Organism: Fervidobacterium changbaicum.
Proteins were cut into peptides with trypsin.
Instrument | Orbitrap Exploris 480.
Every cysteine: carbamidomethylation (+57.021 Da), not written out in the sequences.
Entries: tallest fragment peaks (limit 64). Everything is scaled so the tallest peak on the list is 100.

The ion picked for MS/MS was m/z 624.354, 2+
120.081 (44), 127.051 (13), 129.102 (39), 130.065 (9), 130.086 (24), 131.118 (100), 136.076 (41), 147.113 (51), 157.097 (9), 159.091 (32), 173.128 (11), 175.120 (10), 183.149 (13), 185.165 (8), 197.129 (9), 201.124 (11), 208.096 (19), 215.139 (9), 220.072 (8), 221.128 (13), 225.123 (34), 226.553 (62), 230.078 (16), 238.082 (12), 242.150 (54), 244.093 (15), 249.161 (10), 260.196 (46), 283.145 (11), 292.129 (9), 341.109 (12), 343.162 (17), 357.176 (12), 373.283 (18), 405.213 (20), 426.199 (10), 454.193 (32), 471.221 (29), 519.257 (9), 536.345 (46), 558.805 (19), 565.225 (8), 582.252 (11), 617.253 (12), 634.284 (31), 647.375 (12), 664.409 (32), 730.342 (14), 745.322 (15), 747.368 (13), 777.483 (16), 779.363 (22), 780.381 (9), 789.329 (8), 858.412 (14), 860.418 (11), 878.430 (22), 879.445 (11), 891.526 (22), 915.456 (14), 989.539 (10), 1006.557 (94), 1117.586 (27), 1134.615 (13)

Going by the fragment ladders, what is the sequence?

Given a precursor m/z of 624.354 and a charge of 2+, the neutral mass equals 1246.693 Da.

y ions: C-terminus first, starting mass water plus a proton (19.018):
y1 147.113: +128.095 = K
y2 260.196: +113.083 = L/I
y3 373.283: +113.087 = L/I
y4 536.345: +163.062 = Y
y5 664.409: +128.064 = Q
y6 777.483: +113.074 = L/I
y7 891.526: +114.043 = N
y8 1006.557: +115.031 = D
y9 1134.615: +128.058 = Q
Going from the last y ion to the whole peptide (MH+): 113.09 = L/I

b ladder from the N-terminus, baseline proton = 1.007:
b2 242.150: +241.143 = a mass that would fit L/I + Q
b3 357.176: +115.026 = D
b4 471.221: +114.045 = N

Matched peptide: LQDNLQYILK. Calculated mass: 1246.692 Da. The masses do not tell L from I, so that choice is not read from the ladders.

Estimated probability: 99%
Assigned peaks:
129.10,y1-H2O
130.09,y1-NH3
136.08,immonium Y
147.11,y1
225.12,b2-NH3
230.08,DN internal
242.15,b2
244.09,QD internal
260.20,y2
292.13,QY internal
343.16,DNL internal
357.18,b3
373.28,y3
405.21,LQY internal
454.19,b4-NH3
471.22,b4
519.26,NLQY internal
536.35,y4
558.81,y9-H2O 2+
647.38,y5-NH3
664.41,y5
777.48,y6
891.53,y7
989.54,y8-NH3
1006.56,y8
1117.59,y9-NH3
1134.62,y9